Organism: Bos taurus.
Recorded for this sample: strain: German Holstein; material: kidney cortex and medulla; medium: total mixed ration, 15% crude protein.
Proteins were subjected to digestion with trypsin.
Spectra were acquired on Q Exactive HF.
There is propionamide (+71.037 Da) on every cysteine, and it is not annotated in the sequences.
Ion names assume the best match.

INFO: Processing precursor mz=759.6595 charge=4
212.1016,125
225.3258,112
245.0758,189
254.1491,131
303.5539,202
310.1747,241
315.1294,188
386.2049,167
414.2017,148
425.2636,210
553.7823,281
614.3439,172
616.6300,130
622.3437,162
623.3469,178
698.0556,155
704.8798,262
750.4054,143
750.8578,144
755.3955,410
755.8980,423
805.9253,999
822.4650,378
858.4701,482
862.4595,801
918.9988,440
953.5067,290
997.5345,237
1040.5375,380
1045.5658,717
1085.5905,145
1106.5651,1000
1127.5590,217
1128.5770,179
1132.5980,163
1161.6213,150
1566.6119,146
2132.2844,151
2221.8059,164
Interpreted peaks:
m/z 425.2636: y3+ +LHR
m/z 1132.5980: y10+
m/z 623.3469: y11++ +L
m/z 704.8798: y12++ +Y
m/z 755.3955: y13++ +T
m/z 805.9253: y14++ +T
m/z 862.4595: y15++ +L
m/z 918.9988: y16++ +I
m/z 1045.5658: y19++ +PGV
m/z 614.3439: b7+
m/z 310.1747: y5-H2O++
m/z 212.1016: int. PGG
m/z 254.1491: int. PGV
m/z 755.8980: y13++ isotope
Putative peptide: AVVSSVATGSSPGVILTTYLRPGGQPDLHR
Certainty: fairly confident
Backbone bonds with an ion: 10 of 29; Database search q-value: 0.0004